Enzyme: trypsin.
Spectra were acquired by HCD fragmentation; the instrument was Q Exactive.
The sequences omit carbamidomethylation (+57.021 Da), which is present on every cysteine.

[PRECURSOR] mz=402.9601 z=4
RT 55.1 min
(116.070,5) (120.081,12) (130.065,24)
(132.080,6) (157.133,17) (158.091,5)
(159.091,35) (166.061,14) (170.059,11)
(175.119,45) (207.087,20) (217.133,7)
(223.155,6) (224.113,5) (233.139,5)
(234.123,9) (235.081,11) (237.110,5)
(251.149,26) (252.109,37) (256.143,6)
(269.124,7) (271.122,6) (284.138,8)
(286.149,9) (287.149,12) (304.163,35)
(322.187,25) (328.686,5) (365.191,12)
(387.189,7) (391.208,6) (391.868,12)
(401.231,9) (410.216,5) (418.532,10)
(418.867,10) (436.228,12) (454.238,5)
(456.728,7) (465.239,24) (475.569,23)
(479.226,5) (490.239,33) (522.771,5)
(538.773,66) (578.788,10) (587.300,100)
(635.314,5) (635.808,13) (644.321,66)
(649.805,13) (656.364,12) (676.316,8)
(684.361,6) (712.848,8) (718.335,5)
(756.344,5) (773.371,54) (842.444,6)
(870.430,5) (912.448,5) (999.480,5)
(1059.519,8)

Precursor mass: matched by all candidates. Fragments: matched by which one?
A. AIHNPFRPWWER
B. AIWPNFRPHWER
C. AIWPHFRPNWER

Answer: A
The matched b and y ions number 15 for A, 5 for B and 5 for C.

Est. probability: 0.99
Annotated peaks:
175.119	y1
304.163	y2
490.239	y3
676.316	y4
773.371	y5
387.189	y5++
465.239	y6++
538.773	y7++
587.300	y8++
391.868	y8+++
644.321	y9++
712.848	y10++
475.569	y10+++
322.187	b3
436.228	b4
158.091	y1-NH3
286.149	y2-H2O
237.110	y3-NH3++
756.344	y5-NH3
912.448	y6-NH3
456.728	y6-NH3++
1059.519	y7-NH3
578.788	y8-NH3++
635.314	y9-H2O++
635.808	y9-NH3++
410.216	b7-NH3++
157.133	a2
223.155	int. IH-CO
224.113	int. HN-CO
251.149	int. IH
252.109	int. HN
256.143	int. PW-CO
284.138	int. PW
365.191	int. IHN
401.231	int. PFR
684.361	int. PFRPW
120.081	imm. F
159.091	imm. W